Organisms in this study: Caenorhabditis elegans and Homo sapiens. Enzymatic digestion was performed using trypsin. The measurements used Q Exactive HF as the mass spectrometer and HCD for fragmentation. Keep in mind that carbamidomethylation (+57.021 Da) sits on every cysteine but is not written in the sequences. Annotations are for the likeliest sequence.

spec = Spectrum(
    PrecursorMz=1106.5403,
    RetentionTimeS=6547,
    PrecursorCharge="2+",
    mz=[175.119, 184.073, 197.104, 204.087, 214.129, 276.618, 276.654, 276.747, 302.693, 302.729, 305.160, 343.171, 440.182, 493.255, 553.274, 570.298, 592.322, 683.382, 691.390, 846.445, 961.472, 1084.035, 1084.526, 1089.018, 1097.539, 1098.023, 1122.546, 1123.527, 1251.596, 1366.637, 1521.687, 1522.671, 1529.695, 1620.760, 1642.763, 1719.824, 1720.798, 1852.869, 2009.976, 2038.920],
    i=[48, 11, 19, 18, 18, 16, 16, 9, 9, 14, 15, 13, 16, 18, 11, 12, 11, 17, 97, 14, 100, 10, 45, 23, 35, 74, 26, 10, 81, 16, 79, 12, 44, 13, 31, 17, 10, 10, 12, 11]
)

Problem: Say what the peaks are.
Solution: 175.119 is y1, 493.255 is y4, 592.322 is y5, 691.390 is y6, 1122.546 is y10, 1251.596 is y11, 1366.637 is y12, 1529.695 is y13, 1642.763 is y14, 214.129 is b2, 343.171 is b3, 570.298 is b5, 683.382 is b6, 846.445 is b7, 961.472 is b8, 1521.687 is b13, 1620.760 is b14, 1719.824 is b15, 305.160 is y2-NH3, 1852.869 is y16-NH3, 197.104 is b2-NH3, 440.182 is b4-NH3, 553.274 is b5-NH3, 1097.539 is parent-H2O 2+, 1098.023 is parent-NH3 2+

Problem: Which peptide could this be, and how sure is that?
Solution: GRENIIYDETNTDVVGNFR [near certain]

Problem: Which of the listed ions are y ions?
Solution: y1, y4, y5, y6, y10, y11, y12, y13 and y14.

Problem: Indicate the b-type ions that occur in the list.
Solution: b2, b3, b5, b6, b7, b8, b13, b14 and b15.